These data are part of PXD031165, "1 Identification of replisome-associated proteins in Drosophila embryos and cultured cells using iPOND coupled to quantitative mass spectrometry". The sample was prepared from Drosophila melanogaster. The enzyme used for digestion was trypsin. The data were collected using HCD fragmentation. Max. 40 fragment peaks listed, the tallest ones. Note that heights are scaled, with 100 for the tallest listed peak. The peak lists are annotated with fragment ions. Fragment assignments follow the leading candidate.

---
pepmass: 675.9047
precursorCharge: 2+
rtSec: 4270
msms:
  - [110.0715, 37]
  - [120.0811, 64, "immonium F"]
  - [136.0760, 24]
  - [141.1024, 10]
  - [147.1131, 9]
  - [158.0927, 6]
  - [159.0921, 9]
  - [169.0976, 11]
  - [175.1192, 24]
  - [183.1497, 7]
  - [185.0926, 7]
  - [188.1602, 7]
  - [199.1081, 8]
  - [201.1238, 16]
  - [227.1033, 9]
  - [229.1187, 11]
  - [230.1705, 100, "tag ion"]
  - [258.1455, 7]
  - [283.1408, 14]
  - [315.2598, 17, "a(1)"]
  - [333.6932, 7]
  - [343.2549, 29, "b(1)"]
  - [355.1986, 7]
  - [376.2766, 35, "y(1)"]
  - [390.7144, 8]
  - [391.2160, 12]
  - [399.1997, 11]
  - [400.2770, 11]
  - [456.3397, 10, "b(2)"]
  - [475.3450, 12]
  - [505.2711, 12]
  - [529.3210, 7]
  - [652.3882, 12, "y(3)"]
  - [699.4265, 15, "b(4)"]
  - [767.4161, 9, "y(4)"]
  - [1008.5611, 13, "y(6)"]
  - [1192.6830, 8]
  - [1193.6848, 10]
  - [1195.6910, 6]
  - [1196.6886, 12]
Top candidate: (+229.16)-ILQDFEK(+229.16) [almost certain, 98%]
Modified residues: a TMT 6/10/11-plex tag on the N-terminus and a TMT 6/10/11-plex tag on K7
Monoisotopic mass: 1349.7960 Da
Error: -0.9 ppm
Share of listed intensity explained: 48%
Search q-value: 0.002
Source protein: RH72336p (Vps2, Q9VBI3)
Residues: 125-131
Precursor neutral mass: 1349.795 Da